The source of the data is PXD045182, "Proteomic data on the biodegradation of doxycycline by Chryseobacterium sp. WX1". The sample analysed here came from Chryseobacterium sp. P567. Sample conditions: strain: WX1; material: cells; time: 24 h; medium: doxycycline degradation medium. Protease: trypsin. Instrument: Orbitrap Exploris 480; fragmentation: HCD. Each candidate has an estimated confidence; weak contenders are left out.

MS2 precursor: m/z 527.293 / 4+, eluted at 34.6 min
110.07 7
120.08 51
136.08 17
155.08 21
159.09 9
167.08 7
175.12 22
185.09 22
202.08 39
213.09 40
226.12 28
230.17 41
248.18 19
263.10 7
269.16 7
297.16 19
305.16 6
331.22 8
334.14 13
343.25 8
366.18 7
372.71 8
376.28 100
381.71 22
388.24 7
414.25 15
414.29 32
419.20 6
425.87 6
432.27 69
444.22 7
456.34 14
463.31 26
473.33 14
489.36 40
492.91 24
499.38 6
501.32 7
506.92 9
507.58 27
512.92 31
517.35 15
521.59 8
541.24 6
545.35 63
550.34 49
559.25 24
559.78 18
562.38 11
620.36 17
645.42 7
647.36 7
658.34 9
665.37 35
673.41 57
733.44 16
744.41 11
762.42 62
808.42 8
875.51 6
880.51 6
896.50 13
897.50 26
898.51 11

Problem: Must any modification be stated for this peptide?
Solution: Yes. What should be reported: a TMT 6/10/11-plex tag on the N-terminus and a TMT 6/10/11-plex tag on K16.

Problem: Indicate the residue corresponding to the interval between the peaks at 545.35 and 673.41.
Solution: Subtraction gives 128.06, which matches the residue mass of glutamine (Q) (128.06).

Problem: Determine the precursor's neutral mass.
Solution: It comes to 2105.143 Da, via (m/z − 1.00728) × 4.

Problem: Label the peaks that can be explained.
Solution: y1 +K[+229.1629] at 376.28 | y2 +S at 463.31 | y3 +S at 550.34 | y4 +D at 665.37 | y5 +P at 762.42 | y5++ at 381.71 | y6 +L at 875.51 | b1 +[+229.1629]-T at 331.22 | b2 +T at 432.27 | b3 +I at 545.35 | b4 +Q at 673.41 | b7 +PGA at 898.51 | y4-H2O at 647.36 | y5-H2O at 744.41 | y5-H2O++ at 372.71 | b2-H2O at 414.25 | b7-H2O at 880.51 | a3 at 517.35 | a4 at 645.42 | internal PG at 155.08 | internal PD-CO at 185.09 | internal PD at 213.09 | internal QP at 226.12 | internal FD at 263.10 | internal PGAA at 297.16 | internal AFD at 334.14 | internal PGAAF at 444.22 | internal PGAAFD at 559.25 | imm(F) at 120.08 | tag ion at 230.17

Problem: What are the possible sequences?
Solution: [+229.1629]-TTIQPGAAFDLPDSSK[+229.1629]
Certainty: 99%
Runners-up: -

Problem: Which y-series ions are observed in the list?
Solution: y1, y2, y3, y4, y5 and y6.

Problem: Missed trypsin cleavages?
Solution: Missed sites: 0.

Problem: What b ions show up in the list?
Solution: b1, b2, b3, b4 and b7.

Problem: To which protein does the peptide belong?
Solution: Replicative DNA helicase (AOB46_07955, A0A0N1KU33, Chryseobacterium indologenes), residues 497 to 512; the same sequence is also encoded elsewhere (other genes: 2).